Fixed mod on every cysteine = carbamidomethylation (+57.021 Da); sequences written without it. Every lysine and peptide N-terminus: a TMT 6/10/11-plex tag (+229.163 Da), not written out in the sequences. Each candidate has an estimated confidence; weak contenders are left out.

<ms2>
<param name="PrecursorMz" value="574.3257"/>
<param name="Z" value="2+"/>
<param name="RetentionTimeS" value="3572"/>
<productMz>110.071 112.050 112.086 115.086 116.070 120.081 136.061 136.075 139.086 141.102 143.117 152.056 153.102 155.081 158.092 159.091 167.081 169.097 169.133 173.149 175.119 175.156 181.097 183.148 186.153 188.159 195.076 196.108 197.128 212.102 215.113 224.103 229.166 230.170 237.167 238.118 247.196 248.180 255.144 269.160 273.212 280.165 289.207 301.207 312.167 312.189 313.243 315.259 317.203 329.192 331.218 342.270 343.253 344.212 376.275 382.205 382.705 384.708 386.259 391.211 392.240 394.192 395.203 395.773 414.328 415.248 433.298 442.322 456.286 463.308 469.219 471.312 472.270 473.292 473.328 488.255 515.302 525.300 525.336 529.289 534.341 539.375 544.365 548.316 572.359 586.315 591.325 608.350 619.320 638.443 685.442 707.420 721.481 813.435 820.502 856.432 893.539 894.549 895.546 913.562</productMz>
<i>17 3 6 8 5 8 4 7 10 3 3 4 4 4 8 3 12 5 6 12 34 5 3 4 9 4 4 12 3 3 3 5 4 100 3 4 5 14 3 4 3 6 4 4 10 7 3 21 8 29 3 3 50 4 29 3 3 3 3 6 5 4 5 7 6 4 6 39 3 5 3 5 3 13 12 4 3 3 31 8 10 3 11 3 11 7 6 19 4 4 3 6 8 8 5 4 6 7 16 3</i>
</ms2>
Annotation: 112.086 (imm. R-NH3), 158.092 (y(1)-NH3), 175.119 (y(1)), 215.113 (y(2)-NH3), 230.170 (intact tag), 312.167 (y(3)-NH3), 315.259 (a(1)), 329.192 (y(3)), 343.253 (b(1)), 394.192 (y(7)-H2O++), 414.328 (a(2)), 442.322 (b(2)), 525.336 (parent-H3PO4++), 539.375 (b(3)), 608.350 (y(6)-H3PO4), 638.443 (b(4)), 707.420 (y(7)-H3PO4), 721.481 (b(5)-H3PO4)
Suggested sequence: LVPVT(ph)PGR, probability 99%
Precursor error: +0.3 ppm; Intensity explained: 44%; Backbone bonds with an ion: 6 of 7; From protein: Polyribonucleotide 5'-hydroxyl-kinase Clp1 (CLP1, Q92989); Protein positions: 352-359; Neutral mass: 1146.637 Da; Order not fixed by the main ion series: P6-G7

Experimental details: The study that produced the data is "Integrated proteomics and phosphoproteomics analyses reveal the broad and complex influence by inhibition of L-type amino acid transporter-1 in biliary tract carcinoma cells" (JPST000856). Source species: Homo sapiens. Peptides were produced with trypsin as the protease. The instrument in this experiment was Q Exactive.